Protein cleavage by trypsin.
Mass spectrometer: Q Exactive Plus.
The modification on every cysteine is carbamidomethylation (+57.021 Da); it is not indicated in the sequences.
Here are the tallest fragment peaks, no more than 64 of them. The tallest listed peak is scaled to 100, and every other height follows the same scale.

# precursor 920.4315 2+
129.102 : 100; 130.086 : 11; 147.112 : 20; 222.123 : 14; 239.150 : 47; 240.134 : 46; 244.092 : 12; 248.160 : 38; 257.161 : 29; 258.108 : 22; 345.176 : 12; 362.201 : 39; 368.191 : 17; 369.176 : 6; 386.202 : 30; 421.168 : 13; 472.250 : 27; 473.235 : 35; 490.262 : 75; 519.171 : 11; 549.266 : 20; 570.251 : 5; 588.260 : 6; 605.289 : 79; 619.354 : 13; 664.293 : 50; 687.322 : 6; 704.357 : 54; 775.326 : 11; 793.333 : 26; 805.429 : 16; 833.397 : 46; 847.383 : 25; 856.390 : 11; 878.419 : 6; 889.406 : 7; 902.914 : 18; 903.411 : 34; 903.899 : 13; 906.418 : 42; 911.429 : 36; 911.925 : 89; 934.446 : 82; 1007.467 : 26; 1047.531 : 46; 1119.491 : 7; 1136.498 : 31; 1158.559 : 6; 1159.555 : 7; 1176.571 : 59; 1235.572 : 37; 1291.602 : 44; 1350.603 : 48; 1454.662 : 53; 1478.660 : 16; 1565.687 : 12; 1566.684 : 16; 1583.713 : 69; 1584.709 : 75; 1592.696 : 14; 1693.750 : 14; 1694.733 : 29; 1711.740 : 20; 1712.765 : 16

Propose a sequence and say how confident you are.
KQEYDELTEVDQNTK
P(correct): 99%

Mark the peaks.
y1-H2O	129.102
y1-NH3	130.086
y1	147.112
b2-H2O	239.150
b2-NH3	240.134
int DQ	244.092
y2	248.160
b2	257.161
int QE	258.108
y3-NH3	345.176
y3	362.201
b3-H2O	368.191
b3-NH3	369.176
b3	386.202
int QEY	421.168
y4-H2O	472.250
y4-NH3	473.235
y4	490.262
b4	549.266
y5-NH3	588.260
y5	605.289
b5	664.293
y6-NH3	687.322
y6	704.357
b6-H2O	775.326
b6	793.333
y7	833.397
b14 2+	847.383
y14 2+	856.390
a7	878.419
b7	906.418
precursor-H2O 2+	911.429
precursor-NH3 2+	911.925
y8	934.446
b8	1007.467
y9	1047.531
b9-NH3	1119.491
b9	1136.498
y10-H2O	1158.559
y10-NH3	1159.555
y10	1176.571
b10	1235.572
y11	1291.602
b11	1350.603
y12	1454.662
b12	1478.660
y13-H2O	1565.687
y13-NH3	1566.684
y13	1583.713
y13 iso1	1584.709
b13	1592.696
b14	1693.750
y14-NH3	1694.733